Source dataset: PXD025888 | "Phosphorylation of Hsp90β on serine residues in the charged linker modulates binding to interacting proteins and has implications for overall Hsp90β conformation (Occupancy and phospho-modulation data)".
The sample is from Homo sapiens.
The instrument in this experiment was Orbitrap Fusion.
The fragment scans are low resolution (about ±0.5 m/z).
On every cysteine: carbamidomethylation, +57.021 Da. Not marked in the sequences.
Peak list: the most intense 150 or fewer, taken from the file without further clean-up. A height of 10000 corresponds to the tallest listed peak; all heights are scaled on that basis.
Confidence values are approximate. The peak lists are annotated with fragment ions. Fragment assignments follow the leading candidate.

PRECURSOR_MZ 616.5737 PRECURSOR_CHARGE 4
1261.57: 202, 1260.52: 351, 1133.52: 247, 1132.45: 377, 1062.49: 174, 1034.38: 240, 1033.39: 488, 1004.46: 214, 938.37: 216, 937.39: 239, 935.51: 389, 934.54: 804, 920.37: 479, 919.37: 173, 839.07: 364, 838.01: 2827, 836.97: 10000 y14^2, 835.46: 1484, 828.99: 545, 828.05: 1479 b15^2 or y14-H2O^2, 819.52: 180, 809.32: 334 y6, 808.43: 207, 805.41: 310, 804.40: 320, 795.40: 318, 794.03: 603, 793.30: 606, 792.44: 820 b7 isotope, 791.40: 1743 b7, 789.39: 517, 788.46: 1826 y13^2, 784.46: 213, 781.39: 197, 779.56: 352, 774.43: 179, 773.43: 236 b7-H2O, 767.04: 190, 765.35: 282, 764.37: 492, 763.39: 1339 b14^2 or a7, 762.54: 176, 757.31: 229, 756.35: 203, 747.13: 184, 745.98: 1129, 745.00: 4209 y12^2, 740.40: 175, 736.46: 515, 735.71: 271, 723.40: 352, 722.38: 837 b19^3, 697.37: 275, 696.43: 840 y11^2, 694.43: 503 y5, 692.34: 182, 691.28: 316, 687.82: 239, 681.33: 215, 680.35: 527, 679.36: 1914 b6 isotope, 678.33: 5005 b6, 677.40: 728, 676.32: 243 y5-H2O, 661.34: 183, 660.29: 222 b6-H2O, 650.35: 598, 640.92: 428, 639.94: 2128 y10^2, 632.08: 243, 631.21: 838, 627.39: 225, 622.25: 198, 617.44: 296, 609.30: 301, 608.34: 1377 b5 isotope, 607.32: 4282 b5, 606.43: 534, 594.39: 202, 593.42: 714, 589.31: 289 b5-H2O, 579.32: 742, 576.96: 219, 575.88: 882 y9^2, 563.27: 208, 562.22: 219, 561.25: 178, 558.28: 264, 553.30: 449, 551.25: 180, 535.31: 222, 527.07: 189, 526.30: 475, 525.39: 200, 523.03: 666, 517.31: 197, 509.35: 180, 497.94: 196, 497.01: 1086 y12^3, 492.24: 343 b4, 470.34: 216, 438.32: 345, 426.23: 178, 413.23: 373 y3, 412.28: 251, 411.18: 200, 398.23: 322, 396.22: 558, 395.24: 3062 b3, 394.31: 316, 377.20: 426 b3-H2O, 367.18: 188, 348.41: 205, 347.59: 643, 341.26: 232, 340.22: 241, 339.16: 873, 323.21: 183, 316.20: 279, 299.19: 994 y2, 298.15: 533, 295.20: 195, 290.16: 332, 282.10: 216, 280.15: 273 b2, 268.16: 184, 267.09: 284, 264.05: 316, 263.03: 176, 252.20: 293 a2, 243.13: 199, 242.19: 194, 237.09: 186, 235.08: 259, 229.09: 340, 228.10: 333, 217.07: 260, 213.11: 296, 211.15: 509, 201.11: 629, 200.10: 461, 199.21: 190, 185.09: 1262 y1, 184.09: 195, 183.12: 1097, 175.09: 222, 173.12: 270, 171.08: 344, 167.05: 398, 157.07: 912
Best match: R[Label:13C(6)15N(4)]LDPDAIPSPIQVIEDDR[Label:13C(6)15N(4)]NNR[Label:13C(6)15N(4)]
ID confidence: 0.99
Alternatives: none
Chemical formula: C84[13C]18H169N21[15N]12O36; Matched intensity: 52%; Order not shown by the fragments: R1-L2, V13-E15, D17-R18